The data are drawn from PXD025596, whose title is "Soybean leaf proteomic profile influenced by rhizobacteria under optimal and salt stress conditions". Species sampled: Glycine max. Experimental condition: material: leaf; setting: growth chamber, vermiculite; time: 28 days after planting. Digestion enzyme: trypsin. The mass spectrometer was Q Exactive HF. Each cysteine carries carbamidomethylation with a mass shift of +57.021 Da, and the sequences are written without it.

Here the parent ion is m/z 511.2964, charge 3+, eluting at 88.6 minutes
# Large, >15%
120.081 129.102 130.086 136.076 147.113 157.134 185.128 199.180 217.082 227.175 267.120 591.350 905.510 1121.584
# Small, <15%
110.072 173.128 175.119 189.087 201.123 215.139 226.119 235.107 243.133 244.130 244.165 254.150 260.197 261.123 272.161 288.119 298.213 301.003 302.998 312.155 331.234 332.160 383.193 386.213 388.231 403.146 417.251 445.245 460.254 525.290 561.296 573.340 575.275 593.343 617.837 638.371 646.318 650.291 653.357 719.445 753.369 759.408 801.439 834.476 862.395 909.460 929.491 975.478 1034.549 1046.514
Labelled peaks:
a2 199.180
internal LA-CO 157.134
internal LA 185.128
y1 147.113
y1-H2O 129.102
b2 227.175
y5 591.350
y10 1121.584
y1-NH3 130.086
immonium Y 136.076
internal SE 217.082
y8 905.510
internal YA 235.107
internal PYA 332.160
y6 719.445
y10^2 561.296
y7 834.476
y2 260.197
internal SE-CO 189.087
y9 1034.549
b3 298.213
internal SEA 288.119
internal ALS 272.161
internal PYAI 445.245
internal LS 201.123
y3 331.234
internal SEAD 403.146
internal LS-CO 173.128
y12^2 653.357
y11^2 617.837
internal ALS-H2O 254.150
internal PY 261.123
internal KPYA 460.254
internal DK 244.130
Shortlist:
1) LLALSEADKPYAIK, secure
Formula: C71H118N16O21 | Theoretical neutral mass: 1530.8657 Da | Precursor error: +1.1 ppm | Intensity explained: 72% | Backbone bonds with an ion: 11 of 13 | Precursor neutral mass: 1530.867 Da | Residues the ladder does not order: P10-Y11